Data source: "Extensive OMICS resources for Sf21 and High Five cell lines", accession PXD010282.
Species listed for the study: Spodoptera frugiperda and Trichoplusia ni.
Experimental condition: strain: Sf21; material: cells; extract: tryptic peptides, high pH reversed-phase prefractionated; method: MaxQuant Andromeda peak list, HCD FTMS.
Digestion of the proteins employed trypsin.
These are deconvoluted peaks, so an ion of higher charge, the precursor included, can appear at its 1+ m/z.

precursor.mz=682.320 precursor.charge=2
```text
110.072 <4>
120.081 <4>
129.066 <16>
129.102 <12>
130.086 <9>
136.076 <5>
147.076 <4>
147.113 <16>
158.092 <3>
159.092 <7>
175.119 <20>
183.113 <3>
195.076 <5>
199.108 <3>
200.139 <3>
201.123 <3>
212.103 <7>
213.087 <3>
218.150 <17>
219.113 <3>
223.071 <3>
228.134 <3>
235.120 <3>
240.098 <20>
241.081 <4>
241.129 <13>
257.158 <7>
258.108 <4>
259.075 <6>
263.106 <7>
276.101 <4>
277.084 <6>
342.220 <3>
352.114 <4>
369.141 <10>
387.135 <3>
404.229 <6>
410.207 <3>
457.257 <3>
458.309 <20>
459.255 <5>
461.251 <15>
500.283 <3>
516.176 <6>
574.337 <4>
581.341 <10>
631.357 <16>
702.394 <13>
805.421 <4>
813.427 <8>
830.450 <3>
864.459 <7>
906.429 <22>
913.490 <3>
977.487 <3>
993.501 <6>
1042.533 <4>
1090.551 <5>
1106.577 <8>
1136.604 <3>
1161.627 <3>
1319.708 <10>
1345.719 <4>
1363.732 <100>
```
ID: EQEM[+15.9949]QAGLGWAK
Match confidence: 0.99
Modified residues: oxidation on M4; Formula: C58H90N16O20S; Calculated mass: 1362.6238 Da; Share of listed intensity explained: 35%; Bond coverage: 10 of 11; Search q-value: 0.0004; Precursor neutral mass: 1362.625 Da; Order not fixed by the main ion series: E1-Q2
Peak annotations: y(1)-H2O (129.102); y(1)-NH3 (130.086); y(1) (147.113); immonium W (159.092); y(2)-H2O (200.139); y(2)-NH3 (201.123); y(2) (218.150); internal GLG (228.134); b(2)-H2O (240.098); b(2)-NH3 (241.081); b(2) (258.108); b(3)-H2O (369.141); y(3) (404.229); y(4) (461.251); b(4)-H2O (516.176); y(5) (574.337); y(6) (631.357); y(7) (702.394); y(8)-NH3 (813.427); y(8) (830.450); y(9)-CH4SO (913.490); y(9) (977.487); y(10)-CH4SO (1042.533)